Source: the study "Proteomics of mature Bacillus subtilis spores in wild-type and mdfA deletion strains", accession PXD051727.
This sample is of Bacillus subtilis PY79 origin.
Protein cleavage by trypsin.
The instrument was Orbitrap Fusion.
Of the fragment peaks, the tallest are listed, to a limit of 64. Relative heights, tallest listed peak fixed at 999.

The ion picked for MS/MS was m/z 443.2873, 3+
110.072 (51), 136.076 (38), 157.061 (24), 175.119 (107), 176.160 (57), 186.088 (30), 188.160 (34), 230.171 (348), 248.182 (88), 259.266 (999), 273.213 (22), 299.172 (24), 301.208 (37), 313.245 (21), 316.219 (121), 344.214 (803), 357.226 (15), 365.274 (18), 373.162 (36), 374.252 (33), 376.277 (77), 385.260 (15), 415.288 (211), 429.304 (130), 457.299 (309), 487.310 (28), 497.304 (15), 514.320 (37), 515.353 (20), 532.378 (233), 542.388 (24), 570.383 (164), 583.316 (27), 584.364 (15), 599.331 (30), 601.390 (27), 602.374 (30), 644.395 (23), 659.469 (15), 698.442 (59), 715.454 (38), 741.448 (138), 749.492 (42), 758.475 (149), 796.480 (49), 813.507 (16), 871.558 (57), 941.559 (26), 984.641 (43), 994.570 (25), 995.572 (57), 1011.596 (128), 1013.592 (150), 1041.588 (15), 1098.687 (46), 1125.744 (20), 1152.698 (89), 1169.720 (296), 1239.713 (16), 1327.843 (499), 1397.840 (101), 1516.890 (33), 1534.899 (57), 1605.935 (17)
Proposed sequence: [TMT6plex]-NLLPEK[TMT6plex]R
How sure: confident
PTMs: a TMT 6/10/11-plex tag on the N-terminus and a TMT 6/10/11-plex tag on K6
Mass error: +0.9 ppm
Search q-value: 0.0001
Protein's organism: Bacillus subtilis
Residues whose order the peaks leave open: P4-E5
Identified fragments: 175.12 [y1]; 230.17 [intact tag]; 316.22 [a1]; 344.21 [b1]; 429.30 [a2]; 457.30 [b2]; 515.35 [y2-NH3]; 532.38 [y2]; 542.39 [a3]; 570.38 [b3]; 584.36 [internal-PEK[TMT6plex]]; 644.40 [y3-NH3]; 741.45 [y4-NH3]; 758.48 [y4]; 796.48 [b5]; 871.56 [y5]; 984.64 [y6]; 1327.84 [precursor]